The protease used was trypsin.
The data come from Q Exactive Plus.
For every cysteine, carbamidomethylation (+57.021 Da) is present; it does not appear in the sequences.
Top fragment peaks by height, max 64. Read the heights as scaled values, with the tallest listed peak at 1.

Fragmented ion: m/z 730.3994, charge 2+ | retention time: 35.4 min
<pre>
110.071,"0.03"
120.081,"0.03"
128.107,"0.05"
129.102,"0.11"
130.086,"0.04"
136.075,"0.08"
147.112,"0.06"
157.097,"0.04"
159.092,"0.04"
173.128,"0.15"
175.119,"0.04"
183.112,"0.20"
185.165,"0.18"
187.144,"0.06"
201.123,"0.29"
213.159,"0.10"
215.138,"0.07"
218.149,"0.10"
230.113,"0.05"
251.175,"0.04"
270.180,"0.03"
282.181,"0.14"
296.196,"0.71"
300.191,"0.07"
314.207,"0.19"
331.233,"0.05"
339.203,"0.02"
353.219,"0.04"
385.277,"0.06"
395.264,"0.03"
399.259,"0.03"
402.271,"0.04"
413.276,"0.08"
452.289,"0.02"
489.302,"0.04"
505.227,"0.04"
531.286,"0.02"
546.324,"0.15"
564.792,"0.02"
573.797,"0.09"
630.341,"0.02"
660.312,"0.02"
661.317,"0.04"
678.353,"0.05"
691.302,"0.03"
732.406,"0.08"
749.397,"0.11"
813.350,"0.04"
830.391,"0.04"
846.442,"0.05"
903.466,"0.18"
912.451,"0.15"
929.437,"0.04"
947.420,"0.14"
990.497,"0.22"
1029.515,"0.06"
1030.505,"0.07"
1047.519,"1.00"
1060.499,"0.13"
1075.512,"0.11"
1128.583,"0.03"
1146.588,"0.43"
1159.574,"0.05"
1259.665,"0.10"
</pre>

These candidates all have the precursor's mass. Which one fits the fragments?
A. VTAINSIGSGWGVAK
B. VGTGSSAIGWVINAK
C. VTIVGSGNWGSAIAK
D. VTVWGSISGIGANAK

Answer: C

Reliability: high, 99%
Matched peaks:
129.102	y1-H2O
130.086	y1-NH3
147.112	y1
157.097	internal-VG
159.092	imm. W
173.128	a2
183.112	b2-H2O
185.165	internal-IV-CO
187.144	internal-TI-CO
201.123	b2
213.159	internal-IV
215.138	internal-TI
218.149	y2
270.180	internal-IVG
296.196	b3-H2O
314.207	b3
331.233	y3
385.277	a4
395.264	b4-H2O
402.271	y4
413.276	b4
452.289	b5-H2O
489.302	y5
546.324	y6
564.792	y12-H2O 2+
573.797	y12 2+
630.341	y13 2+
732.406	y7
846.442	y8
903.466	y9
990.497	y10
1029.515	y11-H2O
1047.519	y11
1128.583	y12-H2O
1146.588	y12
1259.665	y13